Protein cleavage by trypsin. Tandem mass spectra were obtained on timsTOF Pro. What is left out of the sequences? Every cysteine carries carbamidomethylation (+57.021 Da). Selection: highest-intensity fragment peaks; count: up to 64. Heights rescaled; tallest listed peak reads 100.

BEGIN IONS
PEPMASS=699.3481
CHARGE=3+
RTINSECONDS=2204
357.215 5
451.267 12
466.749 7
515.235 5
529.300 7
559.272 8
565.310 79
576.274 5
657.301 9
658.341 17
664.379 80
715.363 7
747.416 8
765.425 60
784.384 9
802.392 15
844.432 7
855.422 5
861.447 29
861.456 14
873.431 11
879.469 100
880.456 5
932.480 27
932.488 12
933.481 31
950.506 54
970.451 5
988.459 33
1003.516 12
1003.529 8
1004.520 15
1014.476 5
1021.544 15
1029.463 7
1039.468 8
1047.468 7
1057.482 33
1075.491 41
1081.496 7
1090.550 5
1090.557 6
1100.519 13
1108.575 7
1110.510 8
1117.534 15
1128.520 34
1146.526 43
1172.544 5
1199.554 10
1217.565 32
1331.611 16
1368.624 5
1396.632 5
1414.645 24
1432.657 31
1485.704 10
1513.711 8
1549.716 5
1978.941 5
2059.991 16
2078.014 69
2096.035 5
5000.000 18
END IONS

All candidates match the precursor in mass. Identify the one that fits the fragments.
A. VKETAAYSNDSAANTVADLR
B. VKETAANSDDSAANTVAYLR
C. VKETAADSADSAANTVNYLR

Answer: C

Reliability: secure, 99%
Assigned peaks:
357.215	b3
451.267	y3
466.749	y8-H2O 2+
529.300	b5
565.310	y4
657.301	b14-H2O 2+
664.379	y5
715.363	b7
747.416	y6-H2O
765.425	y6
802.392	b8
855.422	b9-H2O
861.456	y7-H2O
873.431	b9
879.469	y7
932.488	y8-H2O
933.481	y8-NH3
950.506	y8
970.451	b10-H2O
988.459	b10
1003.529	y9-H2O
1004.520	y9-NH3
1021.544	y9
1057.482	b11-H2O
1075.491	b11
1090.557	y10-H2O
1108.575	y10
1128.520	b12-H2O
1146.526	b12
1199.554	b13-H2O
1217.565	b13
1331.611	b14
1414.645	b15-H2O
1432.657	b15
1513.711	b16-H2O
1549.716	y15-H2O
1978.941	y19-H2O
2096.035	parent